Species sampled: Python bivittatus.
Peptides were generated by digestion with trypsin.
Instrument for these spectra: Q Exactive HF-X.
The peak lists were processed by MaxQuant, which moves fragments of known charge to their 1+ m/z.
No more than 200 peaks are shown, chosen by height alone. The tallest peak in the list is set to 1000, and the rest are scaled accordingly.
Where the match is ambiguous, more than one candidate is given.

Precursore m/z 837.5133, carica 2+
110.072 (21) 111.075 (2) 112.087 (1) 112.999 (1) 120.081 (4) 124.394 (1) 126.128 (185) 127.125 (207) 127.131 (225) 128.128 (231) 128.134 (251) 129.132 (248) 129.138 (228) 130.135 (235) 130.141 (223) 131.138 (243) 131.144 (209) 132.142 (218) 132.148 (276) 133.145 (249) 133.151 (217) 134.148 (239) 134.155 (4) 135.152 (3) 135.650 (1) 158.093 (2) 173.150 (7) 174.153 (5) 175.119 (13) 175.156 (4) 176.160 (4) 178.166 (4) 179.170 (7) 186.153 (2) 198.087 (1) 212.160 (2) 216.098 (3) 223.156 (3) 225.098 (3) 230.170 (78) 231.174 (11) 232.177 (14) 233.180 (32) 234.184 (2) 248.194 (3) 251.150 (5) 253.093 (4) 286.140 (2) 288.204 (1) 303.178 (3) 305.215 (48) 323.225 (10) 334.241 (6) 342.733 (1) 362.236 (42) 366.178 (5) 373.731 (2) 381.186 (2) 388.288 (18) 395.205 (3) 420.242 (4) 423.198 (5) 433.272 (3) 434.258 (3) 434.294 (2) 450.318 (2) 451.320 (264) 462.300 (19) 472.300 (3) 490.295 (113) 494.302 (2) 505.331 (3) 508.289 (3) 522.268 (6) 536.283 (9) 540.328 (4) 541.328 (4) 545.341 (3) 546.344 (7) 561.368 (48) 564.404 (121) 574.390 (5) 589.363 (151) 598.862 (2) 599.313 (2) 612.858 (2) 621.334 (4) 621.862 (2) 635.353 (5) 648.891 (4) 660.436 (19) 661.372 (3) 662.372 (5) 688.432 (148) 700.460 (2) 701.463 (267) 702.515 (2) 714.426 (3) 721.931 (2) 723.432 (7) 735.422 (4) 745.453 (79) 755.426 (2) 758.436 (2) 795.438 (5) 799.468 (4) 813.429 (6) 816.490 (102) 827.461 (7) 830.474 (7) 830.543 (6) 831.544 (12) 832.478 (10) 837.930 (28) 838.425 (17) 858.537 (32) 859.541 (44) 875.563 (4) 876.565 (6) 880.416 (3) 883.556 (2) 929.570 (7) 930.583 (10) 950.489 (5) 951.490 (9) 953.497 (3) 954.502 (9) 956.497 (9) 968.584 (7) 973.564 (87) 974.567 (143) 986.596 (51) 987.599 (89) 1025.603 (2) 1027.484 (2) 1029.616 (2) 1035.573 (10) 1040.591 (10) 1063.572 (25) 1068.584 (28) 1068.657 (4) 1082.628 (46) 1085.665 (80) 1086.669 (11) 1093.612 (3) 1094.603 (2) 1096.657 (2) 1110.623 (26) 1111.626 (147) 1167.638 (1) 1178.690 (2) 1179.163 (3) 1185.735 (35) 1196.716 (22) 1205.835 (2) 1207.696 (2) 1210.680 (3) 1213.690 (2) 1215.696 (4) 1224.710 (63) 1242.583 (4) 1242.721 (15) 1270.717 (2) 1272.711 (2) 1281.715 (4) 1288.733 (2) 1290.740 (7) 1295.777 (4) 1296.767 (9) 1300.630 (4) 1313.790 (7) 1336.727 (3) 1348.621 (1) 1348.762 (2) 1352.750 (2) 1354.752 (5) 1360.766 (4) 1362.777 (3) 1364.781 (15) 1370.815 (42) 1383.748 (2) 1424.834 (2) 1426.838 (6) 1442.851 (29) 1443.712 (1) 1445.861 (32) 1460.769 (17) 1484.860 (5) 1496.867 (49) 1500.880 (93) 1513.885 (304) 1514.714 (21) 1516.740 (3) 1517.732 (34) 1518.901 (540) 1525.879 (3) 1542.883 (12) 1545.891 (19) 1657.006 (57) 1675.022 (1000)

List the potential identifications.
[TMTpro]-GQVVGIDHIK[TMTpro]
Chance of being right: 99%

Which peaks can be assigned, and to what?
H immonium (110.072) | H immonium isotope (111.075) | tag reporter (126.128) | tag reporter (127.125) | tag reporter (127.131) | tag reporter (128.128) | tag reporter (128.134) | tag reporter (129.132) | tag reporter (129.138) | tag reporter (130.135) | tag reporter (130.141) | tag reporter (131.138) | tag reporter (131.144) | tag reporter (132.142) | tag reporter (132.148) | tag reporter (133.145) | tag reporter (133.151) | tag reporter (134.148) | tag reporter (134.155) | tag reporter (135.152) | internal-GID (286.140) | tag ion (305.215) | a1 (334.241) | b1 (362.236) | internal-IDH (366.178) | internal-GIDH (423.198) | y1-NH3 (434.294) | y1 (451.320) | a2 (462.300) | b2 (490.295) | a3 (561.368) | y2 (564.404) | b3 (589.363) | a4 (660.436) | b4 (688.432) | y3 (701.463) | b5 (745.453) | y4-NH3 (799.468) | y4 (816.490) | a6 (830.543) | b6 (858.537) | y5 (929.570) | y6-H2O (968.584) | b7 (973.564) | y6 (986.596) | a8 (1082.628) | y7 (1085.665) | y7 isotope (1086.669) | b8 (1110.623) | y9-NH3 (1295.777)

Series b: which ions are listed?
b1, b2, b3, b4, b5, b6, b7 and b8.

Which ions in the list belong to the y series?
y1, y2, y3, y4, y5, y6 and y7.

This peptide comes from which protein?
Protein-L-isoaspartate O-methyltransferase (PCMT1, A0A9F3W1N5), residues 168 to 177.

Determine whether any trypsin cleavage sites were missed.
None.